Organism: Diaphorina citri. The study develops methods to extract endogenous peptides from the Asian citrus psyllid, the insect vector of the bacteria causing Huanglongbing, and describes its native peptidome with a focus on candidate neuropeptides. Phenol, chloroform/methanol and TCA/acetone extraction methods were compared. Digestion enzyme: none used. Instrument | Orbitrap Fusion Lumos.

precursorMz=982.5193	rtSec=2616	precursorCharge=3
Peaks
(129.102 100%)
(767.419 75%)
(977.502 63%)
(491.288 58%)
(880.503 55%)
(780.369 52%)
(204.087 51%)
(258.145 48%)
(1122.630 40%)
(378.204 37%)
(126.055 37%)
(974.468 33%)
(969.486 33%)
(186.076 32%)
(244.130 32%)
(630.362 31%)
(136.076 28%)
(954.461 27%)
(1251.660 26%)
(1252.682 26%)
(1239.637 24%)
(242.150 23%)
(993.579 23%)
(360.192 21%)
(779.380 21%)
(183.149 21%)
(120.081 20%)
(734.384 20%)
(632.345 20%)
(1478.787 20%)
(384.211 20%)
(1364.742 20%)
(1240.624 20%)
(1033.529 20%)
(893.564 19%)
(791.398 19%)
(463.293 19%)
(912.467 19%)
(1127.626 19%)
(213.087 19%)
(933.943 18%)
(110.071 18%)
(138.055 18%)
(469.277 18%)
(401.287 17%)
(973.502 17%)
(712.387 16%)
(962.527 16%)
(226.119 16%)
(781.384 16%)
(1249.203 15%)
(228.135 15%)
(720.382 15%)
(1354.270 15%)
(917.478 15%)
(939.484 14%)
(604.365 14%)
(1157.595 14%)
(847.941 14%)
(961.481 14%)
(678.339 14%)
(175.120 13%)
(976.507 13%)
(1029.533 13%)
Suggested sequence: (-17.03)-QTKKYTTKYDNINLEEIIHNDRLL (secure)
Modified residues: cyclisation to pyroglutamate on the N-terminus
Monoisotopic mass: 2944.5294 Da
Cleavages seen: 14 of 23
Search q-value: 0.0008
From protein: Chemosensory protein 4 (CSP4, A0A7T3R153)
Measured neutral mass: 2944.536 Da
Identified fragments: imm H at 110.071, imm Y at 136.076, b2 at 213.087, y6++ at 384.211, y3 at 401.287, b4 at 469.277, y5 at 630.362, b5 at 632.345, b12++ at 734.384, y6 at 767.419, b13++ at 791.398, b14++ at 847.941, y7 at 880.503, b15++ at 912.467, b8 at 962.527, precursor-H2O+++ at 976.507, y8 at 993.579, b17++ at 1033.529, y9 at 1122.630, y19++ at 1157.595, b10 at 1240.624, y10 at 1251.660, y11 at 1364.742, y12 at 1478.787